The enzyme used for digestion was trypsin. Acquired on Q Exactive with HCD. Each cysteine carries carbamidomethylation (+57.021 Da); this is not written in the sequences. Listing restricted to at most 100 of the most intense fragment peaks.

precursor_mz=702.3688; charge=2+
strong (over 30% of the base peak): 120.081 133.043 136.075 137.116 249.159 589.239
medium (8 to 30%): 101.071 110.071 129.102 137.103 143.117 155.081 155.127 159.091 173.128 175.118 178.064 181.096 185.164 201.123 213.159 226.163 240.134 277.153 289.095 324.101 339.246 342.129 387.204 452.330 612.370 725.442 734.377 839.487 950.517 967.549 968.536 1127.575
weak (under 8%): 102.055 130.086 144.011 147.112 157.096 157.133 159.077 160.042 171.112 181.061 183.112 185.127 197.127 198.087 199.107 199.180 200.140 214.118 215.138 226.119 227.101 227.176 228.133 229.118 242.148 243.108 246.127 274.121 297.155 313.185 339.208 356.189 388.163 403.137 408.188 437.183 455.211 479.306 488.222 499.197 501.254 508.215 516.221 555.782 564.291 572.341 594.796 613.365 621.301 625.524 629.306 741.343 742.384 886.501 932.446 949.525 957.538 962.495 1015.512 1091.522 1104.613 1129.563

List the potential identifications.
#1 IYCQNLCLLAK(+8), 99%

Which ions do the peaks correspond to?
136.075 [immonium Y]; 249.159 [a2]; 133.043 [immonium C(cam)]; 137.116 [y1-18]; 1127.575 [y9]; 226.163 [y2]; 155.127 [y1]; 839.487 [y7]; 277.153 [b2]; 101.071 [immonium Q]; 967.549 [y8]; 339.246 [y3]; 950.517 [y8-17]; 387.204 [LCL internal]; 725.442 [y6]; 452.330 [y4]; 516.221 [CQNL internal]; 388.163 [NLC internal]; 403.137 [CQN internal]; 555.782 [y9-17^2]; 437.183 [b3]; 564.291 [y9^2]; 356.189 [QNL internal]

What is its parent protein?
Histone acetyltransferase KAT6A (KAT6A, Q92794), residues 588 to 598; number of other genes with the same peptide: 3.

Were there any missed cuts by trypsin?
No missed cleavages.

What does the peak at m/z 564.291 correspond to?
The identity of the m/z 564.291 peak is y9^2: the last 9 residues (CQNLCLLAK), charge 2+.